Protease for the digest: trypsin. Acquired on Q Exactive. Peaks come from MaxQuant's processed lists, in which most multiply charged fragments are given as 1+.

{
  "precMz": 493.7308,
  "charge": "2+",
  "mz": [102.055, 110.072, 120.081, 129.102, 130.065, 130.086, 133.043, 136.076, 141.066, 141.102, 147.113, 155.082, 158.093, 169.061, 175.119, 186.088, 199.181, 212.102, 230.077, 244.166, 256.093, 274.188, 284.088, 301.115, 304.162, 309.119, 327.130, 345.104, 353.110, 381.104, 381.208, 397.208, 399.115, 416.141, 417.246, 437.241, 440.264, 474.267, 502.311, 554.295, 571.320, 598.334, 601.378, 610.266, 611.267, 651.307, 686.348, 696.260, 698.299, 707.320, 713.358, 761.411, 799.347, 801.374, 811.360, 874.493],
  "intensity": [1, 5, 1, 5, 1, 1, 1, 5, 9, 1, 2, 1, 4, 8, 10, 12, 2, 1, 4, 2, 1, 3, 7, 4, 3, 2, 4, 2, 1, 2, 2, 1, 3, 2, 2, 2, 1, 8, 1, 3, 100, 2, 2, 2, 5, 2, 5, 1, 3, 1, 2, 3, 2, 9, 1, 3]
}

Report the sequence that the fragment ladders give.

The neutral mass is 985.447 Da for the 2+ precursor at m/z 493.7308.

y series, reading in from the C-terminus, initial value water plus a proton (19.018):
y1 175.119: +156.101 = R
y2 304.162: +129.043 = E
y3 417.246: +113.084 = L/I
y4 474.267: +57.021 = G
y5 571.320: +97.053 = P
y6 686.348: +115.028 = D
y7 801.374: +115.026 = D
Subtracting the last y ion from MH+: 185.08 = a mass that would fit A + N, or G + Q

b ladder, read from the N-terminal end, beginning with a proton (1.007):
b2 186.088: +185.081 = a mass that would fit A + N, or G + Q
b3 301.115: +115.027 = D
b4 416.141: +115.026 = D

These steps get as far as [185.081 Da]DDPGLER, leaving the gaps open. L stands for leucine or isoleucine, which have the same mass.

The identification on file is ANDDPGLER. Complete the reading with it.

185.081: AN, 185.080 by calculation
Its calculated mass is 985.446 Da, and the precursor gives 985.447.

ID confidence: very high, 99%
Interpreted peaks: {"imm(E)": 102.06, "internal PG": 155.08, "a2": 158.09, "b2-NH3": 169.06, "y1": 175.12, "b2": 186.09, "internal ND": 230.08, "b3-NH3": 284.09, "b3": 301.12, "y2": 304.16, "internal NDD": 345.10, "internal PGLE": 397.21, "b4-NH3": 399.12, "b4": 416.14, "y3": 417.25, "y4": 474.27, "y5-NH3": 554.30, "y5": 571.32, "y6": 686.35, "y7": 801.37}